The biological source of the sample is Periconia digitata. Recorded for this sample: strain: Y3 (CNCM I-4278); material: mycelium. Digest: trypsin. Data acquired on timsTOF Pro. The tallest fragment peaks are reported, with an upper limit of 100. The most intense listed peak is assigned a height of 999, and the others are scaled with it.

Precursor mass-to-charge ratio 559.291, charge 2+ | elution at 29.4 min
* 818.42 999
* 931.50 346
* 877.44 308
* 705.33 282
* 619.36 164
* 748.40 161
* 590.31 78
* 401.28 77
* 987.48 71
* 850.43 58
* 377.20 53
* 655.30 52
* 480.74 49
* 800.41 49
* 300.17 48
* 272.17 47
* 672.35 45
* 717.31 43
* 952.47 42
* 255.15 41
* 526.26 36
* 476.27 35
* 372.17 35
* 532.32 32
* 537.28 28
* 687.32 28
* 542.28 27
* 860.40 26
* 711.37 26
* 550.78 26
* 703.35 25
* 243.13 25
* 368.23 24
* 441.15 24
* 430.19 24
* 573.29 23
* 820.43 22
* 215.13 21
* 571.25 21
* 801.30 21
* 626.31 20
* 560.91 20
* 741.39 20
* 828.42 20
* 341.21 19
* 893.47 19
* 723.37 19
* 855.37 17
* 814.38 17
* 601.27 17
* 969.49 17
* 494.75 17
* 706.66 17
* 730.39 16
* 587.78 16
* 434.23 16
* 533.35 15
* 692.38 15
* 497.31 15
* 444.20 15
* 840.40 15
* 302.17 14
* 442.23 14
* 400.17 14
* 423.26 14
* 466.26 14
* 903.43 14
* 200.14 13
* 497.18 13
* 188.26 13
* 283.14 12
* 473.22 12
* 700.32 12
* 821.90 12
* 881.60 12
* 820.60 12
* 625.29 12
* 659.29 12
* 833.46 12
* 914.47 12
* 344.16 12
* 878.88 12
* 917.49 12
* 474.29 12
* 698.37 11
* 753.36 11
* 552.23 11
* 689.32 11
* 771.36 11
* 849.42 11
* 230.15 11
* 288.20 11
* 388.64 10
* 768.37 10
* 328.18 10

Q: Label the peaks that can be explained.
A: 377.20 y3 +ETK, 476.27 y4 +V, 590.31 y5 +N, 705.33 y6 +D, 818.42 y7 +I, 931.50 y8 +L, 466.26 y8^2+, 300.17 b2 +WL, 741.39 b6, 230.15 y2-H2O, 573.29 y5-NH3, 687.32 y6-H2O, 344.16 y6-H2O^2+, 800.41 y7-H2O, 914.47 y8-NH3, 625.29 b5-NH3, 723.37 b6-H2O, 272.17 a2, 550.78 precursor-NH3^2+, 442.23 internal-IDNV

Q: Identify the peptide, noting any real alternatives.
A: WLIDNVETK (confidence 0.99)
Probable second peptide in the scan: ELEESMLLR/2 at m/z 560.28, with 243.13 b2, 288.20 y2, 372.17 b3, 401.28 y3, 532.32 y4, 748.40 y6, 877.44 y7